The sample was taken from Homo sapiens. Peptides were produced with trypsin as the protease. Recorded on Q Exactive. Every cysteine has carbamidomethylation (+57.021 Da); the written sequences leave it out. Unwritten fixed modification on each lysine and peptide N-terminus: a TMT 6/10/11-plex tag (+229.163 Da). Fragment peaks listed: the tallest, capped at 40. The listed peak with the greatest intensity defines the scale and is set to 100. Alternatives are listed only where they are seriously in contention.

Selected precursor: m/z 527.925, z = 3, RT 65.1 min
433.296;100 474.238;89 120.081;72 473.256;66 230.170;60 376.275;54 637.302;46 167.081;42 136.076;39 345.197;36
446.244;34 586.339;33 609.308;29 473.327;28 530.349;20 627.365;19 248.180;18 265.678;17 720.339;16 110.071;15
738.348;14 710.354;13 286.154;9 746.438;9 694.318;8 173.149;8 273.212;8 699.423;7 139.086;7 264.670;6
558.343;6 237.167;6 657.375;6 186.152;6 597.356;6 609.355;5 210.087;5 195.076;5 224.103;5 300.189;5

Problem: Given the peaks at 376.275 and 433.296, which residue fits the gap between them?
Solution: The observed gap, 57.021, agrees with the residue mass of glycine (G), 57.021.

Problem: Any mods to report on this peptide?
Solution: Modified: yes (phosphorylation on S6).

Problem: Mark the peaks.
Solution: y1 +K = 376.275, y2 +G = 433.296, y3 +P = 530.349, y3^2 = 265.678, b1 +D = 345.197, b2 +E = 474.238, b3 +Y = 637.302, b4 +T = 738.348, y4-H3PO4^2 = 300.189, y5-H3PO4 = 746.438, b4-H2O = 720.339, a2 = 446.244, a3 = 609.308, a4 = 710.354, immonium F = 120.081, immonium Y = 136.076, intact tag = 230.170

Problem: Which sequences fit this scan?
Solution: DEYTFS(+79.97)PGK
Assignment confidence: high, 99%
Competing matches: none in contention

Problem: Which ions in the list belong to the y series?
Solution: y1, y2 and y3.

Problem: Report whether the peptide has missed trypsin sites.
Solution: None present.